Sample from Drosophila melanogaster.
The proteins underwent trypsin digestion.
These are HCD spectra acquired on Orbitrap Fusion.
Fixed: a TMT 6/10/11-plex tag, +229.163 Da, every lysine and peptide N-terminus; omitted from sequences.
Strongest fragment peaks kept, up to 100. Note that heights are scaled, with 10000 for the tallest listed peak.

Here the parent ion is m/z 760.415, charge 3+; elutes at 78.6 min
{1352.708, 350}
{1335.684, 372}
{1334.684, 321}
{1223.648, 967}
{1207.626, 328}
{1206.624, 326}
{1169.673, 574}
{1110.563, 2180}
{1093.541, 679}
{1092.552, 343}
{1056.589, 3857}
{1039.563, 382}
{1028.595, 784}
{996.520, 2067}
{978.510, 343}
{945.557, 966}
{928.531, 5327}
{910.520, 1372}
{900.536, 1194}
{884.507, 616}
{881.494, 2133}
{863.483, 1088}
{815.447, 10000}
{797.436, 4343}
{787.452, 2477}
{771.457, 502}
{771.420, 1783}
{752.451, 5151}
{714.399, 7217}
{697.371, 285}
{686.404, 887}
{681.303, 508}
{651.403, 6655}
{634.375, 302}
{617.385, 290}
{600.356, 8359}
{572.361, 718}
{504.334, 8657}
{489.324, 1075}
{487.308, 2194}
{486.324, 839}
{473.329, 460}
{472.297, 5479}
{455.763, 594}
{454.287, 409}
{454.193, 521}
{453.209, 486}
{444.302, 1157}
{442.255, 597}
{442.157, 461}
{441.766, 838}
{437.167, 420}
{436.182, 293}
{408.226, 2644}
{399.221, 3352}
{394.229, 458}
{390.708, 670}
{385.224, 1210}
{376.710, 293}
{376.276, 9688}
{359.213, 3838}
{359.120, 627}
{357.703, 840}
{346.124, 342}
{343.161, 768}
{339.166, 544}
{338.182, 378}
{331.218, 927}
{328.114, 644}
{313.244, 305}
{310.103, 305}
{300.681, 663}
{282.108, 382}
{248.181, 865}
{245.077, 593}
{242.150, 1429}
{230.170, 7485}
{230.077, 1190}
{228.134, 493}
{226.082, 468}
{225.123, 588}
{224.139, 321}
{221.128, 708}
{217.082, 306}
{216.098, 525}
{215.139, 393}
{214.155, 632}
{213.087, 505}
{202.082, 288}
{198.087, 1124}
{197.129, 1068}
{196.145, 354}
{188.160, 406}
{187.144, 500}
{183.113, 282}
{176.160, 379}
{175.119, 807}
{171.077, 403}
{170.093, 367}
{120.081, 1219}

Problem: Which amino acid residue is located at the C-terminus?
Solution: It is lysine (K).

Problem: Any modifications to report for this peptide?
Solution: The answer is no.

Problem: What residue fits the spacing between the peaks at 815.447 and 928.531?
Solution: Here the gap is 113.084, a match for leucine or isoleucine (L/I) with its residue mass of 113.084.

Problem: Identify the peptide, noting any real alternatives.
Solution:
1. EIQNTLQLNDETFQK (0.99)

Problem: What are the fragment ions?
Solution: immonium F = 120.08, internal TL-CO = 187.14, internal TL-H2O = 197.13, internal NT-H2O = 198.09, internal ND-CO = 202.08, internal IQ-CO = 214.16, internal TL = 215.14, internal NT = 216.10, internal DE-CO = 217.08, internal LN = 228.13, internal ND = 230.08, cleaved tag = 230.17, internal IQ = 242.15, internal DE = 245.08, internal DET-H2O = 328.11, a1 = 331.22, internal LND = 343.16, internal DET = 346.12, internal NDE = 359.12, b1 = 359.21, y1 = 376.28, a2 = 444.30, b2-H2O = 454.29, b2 = 472.30, y2-H2O = 486.32, y2-NH3 = 487.31, y2 = 504.33, a3 = 572.36, b3 = 600.36, y3-NH3 = 634.38, y3 = 651.40, a4 = 686.40, b4-NH3 = 697.37, b4 = 714.40, y4 = 752.45, a5 = 787.45, b5-H2O = 797.44, b5 = 815.45, y5-H2O = 863.48, y5 = 881.49, a6 = 900.54, b6-H2O = 910.52, b6 = 928.53, y6-H2O = 978.51, y6 = 996.52, a7 = 1028.60, b7-NH3 = 1039.56, b7 = 1056.59, y7-H2O = 1092.55, y7-NH3 = 1093.54, y7 = 1110.56, b8 = 1169.67, y8-NH3 = 1206.62, y8-NH3 isotope = 1207.63, y8 = 1223.65, y9-NH3 = 1334.68, y9-NH3 isotope = 1335.68